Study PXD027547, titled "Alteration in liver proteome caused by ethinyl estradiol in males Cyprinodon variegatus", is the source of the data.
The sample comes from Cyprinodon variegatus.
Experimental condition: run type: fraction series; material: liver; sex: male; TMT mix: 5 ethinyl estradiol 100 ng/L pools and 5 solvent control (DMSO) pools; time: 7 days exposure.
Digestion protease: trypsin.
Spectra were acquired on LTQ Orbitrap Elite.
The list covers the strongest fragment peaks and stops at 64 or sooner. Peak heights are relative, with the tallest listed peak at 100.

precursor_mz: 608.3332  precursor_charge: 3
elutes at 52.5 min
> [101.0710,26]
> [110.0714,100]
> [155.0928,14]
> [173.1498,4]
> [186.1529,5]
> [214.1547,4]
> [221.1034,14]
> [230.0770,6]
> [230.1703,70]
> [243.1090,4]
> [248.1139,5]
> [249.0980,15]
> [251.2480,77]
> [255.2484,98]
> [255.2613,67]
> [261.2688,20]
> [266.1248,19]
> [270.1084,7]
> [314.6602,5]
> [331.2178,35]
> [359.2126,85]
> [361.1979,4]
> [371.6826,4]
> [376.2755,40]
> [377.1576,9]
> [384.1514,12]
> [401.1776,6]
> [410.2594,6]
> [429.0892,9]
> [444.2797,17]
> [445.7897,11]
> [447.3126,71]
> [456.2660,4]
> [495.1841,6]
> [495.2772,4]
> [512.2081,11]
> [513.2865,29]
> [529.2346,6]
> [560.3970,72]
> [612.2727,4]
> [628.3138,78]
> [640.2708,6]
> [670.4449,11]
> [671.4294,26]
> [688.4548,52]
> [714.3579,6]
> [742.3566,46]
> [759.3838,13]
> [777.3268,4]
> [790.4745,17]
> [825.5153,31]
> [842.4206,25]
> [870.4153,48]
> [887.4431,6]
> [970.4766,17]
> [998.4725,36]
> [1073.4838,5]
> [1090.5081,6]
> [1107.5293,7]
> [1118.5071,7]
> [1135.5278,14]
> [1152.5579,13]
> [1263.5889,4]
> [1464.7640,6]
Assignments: y1 +K(+229.16) = 376.2755, y2 +A = 447.3126, y3 +L = 560.3970, y4 +Q = 688.4548, y5 +H = 825.5153, y11 = 1464.7640, b1 +(+229.16)-E = 359.2126, b2 +P = 456.2660, b3 +G = 513.2865, b4 +D = 628.3138, b5 +N = 742.3566, b6 +Q = 870.4153, b7 +Q = 998.4725, b8 +H = 1135.5278, b9 +Q = 1263.5889, y4-18 = 670.4449, y4-17 = 671.4294, b3-18 = 495.2772, b8-17 = 1118.5071, a1 = 331.2178, a5 = 714.3579, a6 = 842.4206, a7 = 970.4766, int DN = 230.0770, int NQ = 243.1090, int QH = 266.1248, int PGD = 270.1084, int PGDN = 384.1514, int PGDNQ = 512.2081, int PGDNQQ = 640.2708, imm Q = 101.0710, imm H = 110.0714, cleaved tag = 230.1703
Best candidate: (+229.16)-EPGDNQQHQLAK(+229.16), 0.99
Mods: a TMT 6/10/11-plex tag on the N-terminus and a TMT 6/10/11-plex tag on K12 | Molecular formula: C72[13C]8H129N21[15N]2O25 | Intensity explained: 68% | Bonds covered: 11 of 11 | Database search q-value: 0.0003 | Order not fixed by the main ion series: none